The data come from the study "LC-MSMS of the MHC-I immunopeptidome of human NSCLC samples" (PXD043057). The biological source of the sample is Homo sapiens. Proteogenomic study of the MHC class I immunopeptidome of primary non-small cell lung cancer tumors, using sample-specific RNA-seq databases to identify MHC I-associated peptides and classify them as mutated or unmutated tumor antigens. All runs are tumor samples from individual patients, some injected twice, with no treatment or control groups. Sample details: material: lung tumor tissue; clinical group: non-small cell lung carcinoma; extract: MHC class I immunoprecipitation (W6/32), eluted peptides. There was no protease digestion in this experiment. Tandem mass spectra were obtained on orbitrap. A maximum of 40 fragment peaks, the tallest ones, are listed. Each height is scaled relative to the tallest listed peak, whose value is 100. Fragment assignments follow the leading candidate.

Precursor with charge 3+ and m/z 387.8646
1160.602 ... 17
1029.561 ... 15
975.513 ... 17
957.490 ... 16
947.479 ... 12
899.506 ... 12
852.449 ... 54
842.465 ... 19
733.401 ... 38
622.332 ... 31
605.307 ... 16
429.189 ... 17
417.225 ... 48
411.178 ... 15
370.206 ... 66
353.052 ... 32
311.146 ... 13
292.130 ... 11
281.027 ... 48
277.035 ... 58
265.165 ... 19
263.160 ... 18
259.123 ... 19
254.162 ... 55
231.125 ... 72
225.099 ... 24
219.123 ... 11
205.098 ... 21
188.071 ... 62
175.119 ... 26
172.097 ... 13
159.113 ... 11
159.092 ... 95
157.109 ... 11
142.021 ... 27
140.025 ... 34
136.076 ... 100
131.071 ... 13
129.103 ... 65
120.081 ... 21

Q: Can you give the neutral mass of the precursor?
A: Applying (m/z − 1.00728) × 3 yields 1160.572 Da.

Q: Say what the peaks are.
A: 205.098 -> y(1) +W | 292.130 -> y(2) +S | 429.189 -> y(3) +H | 254.162 -> b(2) +RP | 417.225 -> b(3) +Y | 605.307 -> b(5) +TS | 733.401 -> b(6) +K | 957.490 -> b(8) +HS | 411.178 -> y(3)-H2O | 852.449 -> b(7)-H2O | 136.076 -> imm. Y | 159.092 -> imm. W

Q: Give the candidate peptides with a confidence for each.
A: RPYTSKHSW
Confidence: 0.99
Also possible: none

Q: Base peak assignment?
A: At m/z 136.076: imm. Y, corresponding to the immonium ion of tyrosine.

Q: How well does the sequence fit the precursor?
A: The m/z calculates to 387.8648, so the error is -0.6 ppm.

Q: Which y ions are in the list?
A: y1, y2 and y3.

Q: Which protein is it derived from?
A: N-acetylneuraminate-9-phosphate synthase (NANS, Q9NR45), residues 69 to 77.